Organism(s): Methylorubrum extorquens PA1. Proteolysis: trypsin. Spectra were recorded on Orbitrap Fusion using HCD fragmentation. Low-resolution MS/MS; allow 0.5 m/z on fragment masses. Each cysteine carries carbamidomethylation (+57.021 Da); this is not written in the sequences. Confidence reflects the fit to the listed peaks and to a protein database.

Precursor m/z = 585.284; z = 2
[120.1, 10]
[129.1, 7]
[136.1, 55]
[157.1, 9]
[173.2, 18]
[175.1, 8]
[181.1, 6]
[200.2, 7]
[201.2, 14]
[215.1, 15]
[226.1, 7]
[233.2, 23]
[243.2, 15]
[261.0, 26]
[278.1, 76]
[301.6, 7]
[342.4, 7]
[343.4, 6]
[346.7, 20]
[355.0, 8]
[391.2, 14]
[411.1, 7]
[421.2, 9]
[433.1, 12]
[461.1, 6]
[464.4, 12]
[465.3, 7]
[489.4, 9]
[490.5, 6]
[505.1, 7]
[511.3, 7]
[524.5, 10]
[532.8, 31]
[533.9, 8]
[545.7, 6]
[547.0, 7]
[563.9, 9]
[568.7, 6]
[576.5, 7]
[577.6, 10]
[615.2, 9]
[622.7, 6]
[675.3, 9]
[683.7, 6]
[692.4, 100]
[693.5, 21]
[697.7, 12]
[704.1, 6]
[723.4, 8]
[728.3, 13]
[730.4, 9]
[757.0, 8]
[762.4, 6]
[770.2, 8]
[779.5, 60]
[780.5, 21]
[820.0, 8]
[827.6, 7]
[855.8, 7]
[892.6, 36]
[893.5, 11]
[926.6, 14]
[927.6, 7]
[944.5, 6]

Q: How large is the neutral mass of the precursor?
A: With 1.00728 as the proton mass, (m/z − 1.00728) × 2 = 1168.553 Da.

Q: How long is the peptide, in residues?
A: Residues: 9.

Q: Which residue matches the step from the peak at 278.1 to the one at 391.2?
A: Spacing 113.1 -> leucine or isoleucine (L/I), residue mass 113.1.

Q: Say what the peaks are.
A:
175.1 y1 +R
692.4 y5
346.7 y5++
779.5 y6 +S
892.6 y7 +L
278.1 b2 +YN
391.2 b3 +L
157.1 y1-H2O
675.3 y5-NH3
762.4 y6-NH3
261.0 b2-NH3
461.1 b4-NH3
576.5 precursor-H2O++
693.5 y5 iso1
780.5 y6 iso1
893.5 y7 iso1

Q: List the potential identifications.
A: YNLSPEQYR, 99%